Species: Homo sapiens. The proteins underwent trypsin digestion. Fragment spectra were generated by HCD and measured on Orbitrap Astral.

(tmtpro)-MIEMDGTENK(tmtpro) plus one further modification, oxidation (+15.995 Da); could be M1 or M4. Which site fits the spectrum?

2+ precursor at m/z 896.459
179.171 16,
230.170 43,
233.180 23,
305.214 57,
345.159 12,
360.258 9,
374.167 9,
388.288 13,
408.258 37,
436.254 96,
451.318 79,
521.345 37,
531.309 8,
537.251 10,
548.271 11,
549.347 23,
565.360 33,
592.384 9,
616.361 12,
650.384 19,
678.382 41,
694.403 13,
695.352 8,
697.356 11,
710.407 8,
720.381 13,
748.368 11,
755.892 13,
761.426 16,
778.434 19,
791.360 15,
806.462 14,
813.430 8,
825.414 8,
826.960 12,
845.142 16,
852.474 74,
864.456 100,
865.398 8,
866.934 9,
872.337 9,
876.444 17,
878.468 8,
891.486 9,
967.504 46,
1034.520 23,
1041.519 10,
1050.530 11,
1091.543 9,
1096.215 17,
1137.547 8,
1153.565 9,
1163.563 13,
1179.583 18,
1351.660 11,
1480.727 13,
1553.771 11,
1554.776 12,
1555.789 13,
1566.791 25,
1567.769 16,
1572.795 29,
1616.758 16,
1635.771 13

The modification lies on M4, hence (tmtpro)-MIEM(ox)DGTENK(tmtpro). The site that agrees with b1 at 436.254, b2 at 549.347 and b3 at 678.382 is M4 and not M1.

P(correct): 99%
Fragment ions:
mz,ion
305.214,whole tag
408.258,a1
436.254,b1
451.318,y1
521.345,a2
549.347,b2
565.360,y2
650.384,a3
678.382,b3
694.403,y3
778.434,y4-NH3
825.414,b4
852.474,y5
864.456,parent-CH4SO++
876.444,b5-CH4SO
967.504,y6
1034.520,b7-CH4SO
1163.563,b8-CH4SO
1179.583,y8-CH4SO